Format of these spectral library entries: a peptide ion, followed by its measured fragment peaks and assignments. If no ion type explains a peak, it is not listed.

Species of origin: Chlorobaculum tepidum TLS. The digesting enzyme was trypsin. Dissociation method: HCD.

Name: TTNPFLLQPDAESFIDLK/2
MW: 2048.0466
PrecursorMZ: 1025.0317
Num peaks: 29
185.091 20 b2-H2O
203.102 10 b2
260.196 25 y2
284.124 15 int(PDA)
299.135 8 b3-H2O
317.145 16 b3
358.213 72 int(PFL)
359.171 26 int(NPF)
364.150 11 int(ESF)
375.222 17 y3
396.191 12 b4-H2O
413.166 24 int(PDAE)
414.202 9 b4
463.219 8 int(SFID)
471.297 13 int(PFLL)
488.309 26 y4
500.196 10 int(PDAES)
599.355 10 int(PFLLQ)
635.377 11 y5
647.265 15 int(PDAESF)
674.346 10 b6
722.406 28 y6
787.435 7 b7
851.449 9 y7
922.484 14 y8
1134.566 100 y10
1244.624 16 y11-H2O
1245.603 27 y11-NH3
1375.707 24 y12
How sure: almost certain, 99%